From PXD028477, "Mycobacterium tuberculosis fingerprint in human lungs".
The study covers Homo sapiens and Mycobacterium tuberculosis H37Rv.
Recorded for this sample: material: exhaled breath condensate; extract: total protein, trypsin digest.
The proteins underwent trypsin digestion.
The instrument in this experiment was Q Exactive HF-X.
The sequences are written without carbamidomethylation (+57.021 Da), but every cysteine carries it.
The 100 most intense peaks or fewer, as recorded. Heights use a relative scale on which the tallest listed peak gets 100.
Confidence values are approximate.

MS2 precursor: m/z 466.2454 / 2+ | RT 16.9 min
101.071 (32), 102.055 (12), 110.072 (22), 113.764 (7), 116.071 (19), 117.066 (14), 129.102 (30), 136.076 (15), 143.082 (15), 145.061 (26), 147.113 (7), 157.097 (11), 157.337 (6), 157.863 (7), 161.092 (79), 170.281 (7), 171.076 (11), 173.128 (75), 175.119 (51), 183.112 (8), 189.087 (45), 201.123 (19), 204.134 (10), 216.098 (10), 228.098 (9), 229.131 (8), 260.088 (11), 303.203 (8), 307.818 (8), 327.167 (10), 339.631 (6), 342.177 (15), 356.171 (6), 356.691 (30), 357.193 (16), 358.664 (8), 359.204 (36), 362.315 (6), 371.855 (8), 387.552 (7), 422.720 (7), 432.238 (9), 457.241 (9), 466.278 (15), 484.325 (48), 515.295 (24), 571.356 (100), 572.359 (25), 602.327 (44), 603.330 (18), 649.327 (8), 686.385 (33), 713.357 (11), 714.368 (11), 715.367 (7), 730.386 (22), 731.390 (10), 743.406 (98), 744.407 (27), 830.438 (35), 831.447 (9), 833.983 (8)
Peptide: TSGDSPIVR
Confidence: 0.99
Modifications: none
Explained intensity: 48%
Cleavages seen: 6 of 8
Protein: Polyphosphate kinase (ppk, P9WHV9)
Peak identities: 117.066 is SG-28 internal | 145.061 is SG internal | 161.092 is a2 | 171.076 is b2-18 | 175.119 is y1 | 189.087 is b2 | 228.098 is b3-18 | 260.088 is SGD internal | 457.241 is precursor-18(2+) | 484.325 is y4 | 571.356 is y5 | 572.359 is y5 iso1 | 686.385 is y6 | 743.406 is y7 | 744.407 is y7 iso1 | 830.438 is y8 | 831.447 is y8 iso1